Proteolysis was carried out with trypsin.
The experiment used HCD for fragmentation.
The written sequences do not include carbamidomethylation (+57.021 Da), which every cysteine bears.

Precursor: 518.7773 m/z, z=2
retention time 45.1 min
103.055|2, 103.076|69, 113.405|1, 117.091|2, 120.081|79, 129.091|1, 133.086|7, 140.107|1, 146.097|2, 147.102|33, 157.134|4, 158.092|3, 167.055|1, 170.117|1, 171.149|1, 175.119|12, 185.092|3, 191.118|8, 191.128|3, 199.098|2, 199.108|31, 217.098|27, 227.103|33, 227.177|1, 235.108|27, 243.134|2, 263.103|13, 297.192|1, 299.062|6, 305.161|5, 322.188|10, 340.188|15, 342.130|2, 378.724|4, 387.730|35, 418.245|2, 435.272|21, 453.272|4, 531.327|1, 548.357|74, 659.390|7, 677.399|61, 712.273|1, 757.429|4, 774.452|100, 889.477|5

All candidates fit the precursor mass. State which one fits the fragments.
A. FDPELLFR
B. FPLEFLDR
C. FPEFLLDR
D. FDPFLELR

Candidate A: FDPELLFR. Count of matched b and y ions: 9 for A, 2 for B, 2 for C and 6 for D.

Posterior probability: 99%
Ions assigned: 774.45 y6, 120.08 immonium F, 548.36 y4, 677.40 y5, 387.73 y6(2+), 227.10 internal PE, 199.11 internal PE-CO, 235.11 a2, 435.27 y3, 340.19 internal PEL, 263.10 b2, 175.12 y1, 322.19 y2, 659.39 y5-H2O, 889.48 y7, 305.16 y2-NH3, 378.72 y6-H2O(2+), 453.27 internal PELL, 757.43 y6-NH3, 158.09 y1-NH3, 418.25 y3-NH3, 342.13 internal DPE, 243.13 internal EL, 227.18 internal LL, 531.33 y4-NH3